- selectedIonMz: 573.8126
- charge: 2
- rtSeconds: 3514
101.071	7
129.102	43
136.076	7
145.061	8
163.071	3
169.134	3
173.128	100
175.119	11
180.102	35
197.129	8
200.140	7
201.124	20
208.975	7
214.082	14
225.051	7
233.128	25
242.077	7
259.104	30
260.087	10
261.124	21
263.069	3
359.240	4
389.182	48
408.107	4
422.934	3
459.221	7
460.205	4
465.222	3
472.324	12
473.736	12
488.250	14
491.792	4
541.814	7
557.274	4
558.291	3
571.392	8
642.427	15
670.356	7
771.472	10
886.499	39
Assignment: LM(+15.99)DEAVLALR [confident, 99%]
Monoisotopic mass: 1145.6114 Da
Matched intensity: 28%
Bonds covered: 7 of 9
Source protein: Stalled ribosome sensor GCN1 (Gcn1, E9PVA8)
Species: Mus musculus
What each peak is: y1 at 175.119, b2-CH4SO at 197.129, a2 at 233.128, b2 at 261.124, y3 at 359.240, y4 at 472.324, parent-CH4SO 2+ at 541.814, y5 at 571.392, y6 at 642.427, y7 at 771.472, y8 at 886.499

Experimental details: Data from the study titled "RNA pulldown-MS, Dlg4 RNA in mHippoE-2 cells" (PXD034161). organism=Mus musculus. Proteins were digested with trypsin. Tandem mass spectra were obtained on Q Exactive HF.